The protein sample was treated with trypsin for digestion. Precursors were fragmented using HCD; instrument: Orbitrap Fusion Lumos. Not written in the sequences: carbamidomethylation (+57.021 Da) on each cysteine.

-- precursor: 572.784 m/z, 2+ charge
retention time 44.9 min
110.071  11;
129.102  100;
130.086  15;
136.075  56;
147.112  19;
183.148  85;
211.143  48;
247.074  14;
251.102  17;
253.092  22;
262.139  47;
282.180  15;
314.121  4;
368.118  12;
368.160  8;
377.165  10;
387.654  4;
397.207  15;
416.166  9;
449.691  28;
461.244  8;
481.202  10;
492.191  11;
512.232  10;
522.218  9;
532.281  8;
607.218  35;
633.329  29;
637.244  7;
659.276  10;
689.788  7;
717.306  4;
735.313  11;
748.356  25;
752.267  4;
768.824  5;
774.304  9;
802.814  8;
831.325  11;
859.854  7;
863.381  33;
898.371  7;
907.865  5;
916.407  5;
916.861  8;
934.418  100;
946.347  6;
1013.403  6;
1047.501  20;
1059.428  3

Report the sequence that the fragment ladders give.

Neutral precursor mass: 1143.553 Da, from m/z 572.784 at charge 2+.

y ladder (C-terminus first), start = water + proton (19.018):
y? 461.244: +442.226 = unidentified residues
y? 532.281: +71.037 = A
y? 633.329: +101.048 = T
y? 748.356: +115.027 = D
y? 863.381: +115.025 = D
y? 934.418: +71.037 = A
y? 1047.501: +113.083 = L/I
Delta mass, final y ion to intact peptide (MH+): 97.06 = P

Stepping through the b ions from the N-terminus, beginning from a proton (1.007):
b2 211.143: +210.136 = maybe L/I + P; order not shown
b3 282.180: +71.037 = A
b4 397.207: +115.027 = D
b5 512.232: +115.025 = D

Together the steps give PLADDTA[442.226], with each open stretch written as its mass. I and L are not distinguished.

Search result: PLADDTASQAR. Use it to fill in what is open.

442.226: SQAR, 442.229 by calculation
Peptide mass: 1143.552 Da (calculated).

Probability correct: 99%
Fragment assignments:
y9 934.418
a2 183.148
b2 211.143
y8 863.381
y6 633.329
y7 748.356
y10 1047.501
b3 282.180
b4 397.207
b5 512.232
y4 461.244
y5 532.281
y9-H2O 916.407